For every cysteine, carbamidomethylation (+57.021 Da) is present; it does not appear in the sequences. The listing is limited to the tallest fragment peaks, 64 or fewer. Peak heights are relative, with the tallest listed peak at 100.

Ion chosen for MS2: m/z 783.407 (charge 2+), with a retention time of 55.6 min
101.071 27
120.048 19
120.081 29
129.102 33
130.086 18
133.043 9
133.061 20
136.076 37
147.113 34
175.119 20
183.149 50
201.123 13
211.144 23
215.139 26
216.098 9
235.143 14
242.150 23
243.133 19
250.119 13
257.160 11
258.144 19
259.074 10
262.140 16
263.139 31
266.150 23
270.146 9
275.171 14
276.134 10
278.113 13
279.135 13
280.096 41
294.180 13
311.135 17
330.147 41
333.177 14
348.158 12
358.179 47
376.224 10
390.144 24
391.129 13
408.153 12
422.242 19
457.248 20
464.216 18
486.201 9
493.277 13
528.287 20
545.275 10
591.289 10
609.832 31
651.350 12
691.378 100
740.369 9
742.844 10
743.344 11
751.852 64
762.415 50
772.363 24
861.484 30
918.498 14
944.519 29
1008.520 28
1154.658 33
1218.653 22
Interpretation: ISM[+15.9949]PIM[+15.9949]VAPTAFQK, confident, 99%
Mods: oxidation on M3 and oxidation on M6
Intensity explained: 50%
Backbone bonds with an ion: 10 of 13
Precursor neutral mass: 1564.799 Da
Residues the ladder does not order: I1-S2, P4-I5, P9-T10
Explained peaks: 691.378 is y6, 762.415 is y7, 358.179 is internal M[+15.9949]PI, 330.147 is b3-18, 147.113 is y1, 129.102 is y1-18, 1154.658 is y11-64, 609.832 is y11^2, 861.484 is y8, 944.519 is y9-64, 120.081 is imm(F), 1008.520 is y9, 101.071 is imm(Q), 1218.653 is y11, 528.287 is internal PIM[+15.9949]VA, 457.248 is internal PIM[+15.9949]V, 422.242 is y3, 258.144 is y2-17, 130.086 is y1-17, 275.171 is y2, 201.123 is b2, 493.277 is y4, 348.158 is b3, 257.160 is y2-18, 545.275 is internal PTAFQ, 270.146 is internal APT

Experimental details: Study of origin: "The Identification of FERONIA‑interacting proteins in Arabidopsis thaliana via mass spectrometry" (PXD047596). Source organism: Arabidopsis thaliana. Digestion protease: trypsin. The mass spectrometer used was Q Exactive HF-X, with HCD as the fragmentation method.